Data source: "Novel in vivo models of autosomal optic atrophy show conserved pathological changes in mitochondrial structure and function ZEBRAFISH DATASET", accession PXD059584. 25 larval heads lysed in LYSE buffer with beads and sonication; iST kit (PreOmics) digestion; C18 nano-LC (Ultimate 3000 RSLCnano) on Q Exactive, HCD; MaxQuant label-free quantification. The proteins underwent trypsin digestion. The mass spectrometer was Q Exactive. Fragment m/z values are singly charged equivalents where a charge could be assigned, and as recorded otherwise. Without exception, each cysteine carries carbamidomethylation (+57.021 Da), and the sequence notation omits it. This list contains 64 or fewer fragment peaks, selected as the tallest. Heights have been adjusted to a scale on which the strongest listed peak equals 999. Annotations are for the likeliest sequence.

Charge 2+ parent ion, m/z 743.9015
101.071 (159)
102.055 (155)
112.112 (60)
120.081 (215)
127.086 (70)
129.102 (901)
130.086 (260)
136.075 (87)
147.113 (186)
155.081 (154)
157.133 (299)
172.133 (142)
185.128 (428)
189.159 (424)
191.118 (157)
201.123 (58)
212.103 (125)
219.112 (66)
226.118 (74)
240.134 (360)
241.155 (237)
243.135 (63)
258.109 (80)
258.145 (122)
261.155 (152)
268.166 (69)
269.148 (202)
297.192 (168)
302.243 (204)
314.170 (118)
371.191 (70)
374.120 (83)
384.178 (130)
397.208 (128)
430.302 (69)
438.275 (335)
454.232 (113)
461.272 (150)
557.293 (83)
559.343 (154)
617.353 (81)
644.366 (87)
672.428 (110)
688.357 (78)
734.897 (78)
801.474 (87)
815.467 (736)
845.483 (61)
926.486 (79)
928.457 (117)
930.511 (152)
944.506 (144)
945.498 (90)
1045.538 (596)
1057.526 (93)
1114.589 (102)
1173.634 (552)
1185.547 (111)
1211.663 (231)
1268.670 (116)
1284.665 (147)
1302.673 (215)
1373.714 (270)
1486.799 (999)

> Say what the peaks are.
immonium E = 102.055 | immonium F = 120.081 | y1-18 = 129.102 | y1-17 = 130.086 | y1 = 147.113 | a2 = 191.118 | internal-GPG = 212.103 | b2 = 219.112 | internal-TGV-18 = 240.134 | internal-TGV = 258.145 | y2 = 261.155 | internal-PGL = 268.166 | internal-PGLE = 397.208 | y4 = 461.272 | y6 = 617.353 | parent-18^2+ = 734.897 | y8 = 815.467 | y9-18 = 926.486 | y9 = 944.506 | y12 = 1211.663 | y13 = 1268.670

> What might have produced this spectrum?
AFGPGLEPTGVTVNK (confidence 99%)

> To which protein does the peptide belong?
Filamin-C isoform X1 (flnca, A0AC58IZ27), residues 697 to 711.